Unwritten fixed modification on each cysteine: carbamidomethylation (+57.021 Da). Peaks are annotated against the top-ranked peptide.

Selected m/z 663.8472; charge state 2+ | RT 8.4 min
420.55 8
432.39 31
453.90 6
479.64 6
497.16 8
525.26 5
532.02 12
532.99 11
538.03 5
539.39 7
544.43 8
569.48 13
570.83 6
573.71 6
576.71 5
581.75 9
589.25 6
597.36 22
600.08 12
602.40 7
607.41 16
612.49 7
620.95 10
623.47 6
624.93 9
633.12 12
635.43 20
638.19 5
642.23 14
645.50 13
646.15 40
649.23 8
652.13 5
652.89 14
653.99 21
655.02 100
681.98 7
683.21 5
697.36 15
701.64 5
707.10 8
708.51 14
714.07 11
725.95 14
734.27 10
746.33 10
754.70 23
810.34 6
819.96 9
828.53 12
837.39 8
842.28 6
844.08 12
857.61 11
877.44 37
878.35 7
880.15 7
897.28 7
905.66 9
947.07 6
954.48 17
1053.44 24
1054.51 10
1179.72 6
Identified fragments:
- y4, 432.39
- y5 +H, 569.48
- y6 +K, 697.36
- y9 +GAE, 954.48
- y10 +V, 1053.44
- y11(2+) +C, 607.41
- b8-H2O, 877.44
- p-H2O(2+), 655.02
- y10 M+1, 1054.51
First choice: ICVGAEKHPTSK
Estimated confidence: firm, 99%
Chemical formula: C56H95N17O18S; Precursor mass error: +2.8 ppm; Cleavages seen: 6 of 11; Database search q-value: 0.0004; Precursor neutral mass: 1325.680 Da; Order not fixed by the main ion series: G4-E6, P9-K12

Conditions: The proteins underwent trypsin digestion. Instrument and fragmentation method: LTQ Orbitrap, CID. Expect fragment mass errors of up to 0.5 m/z.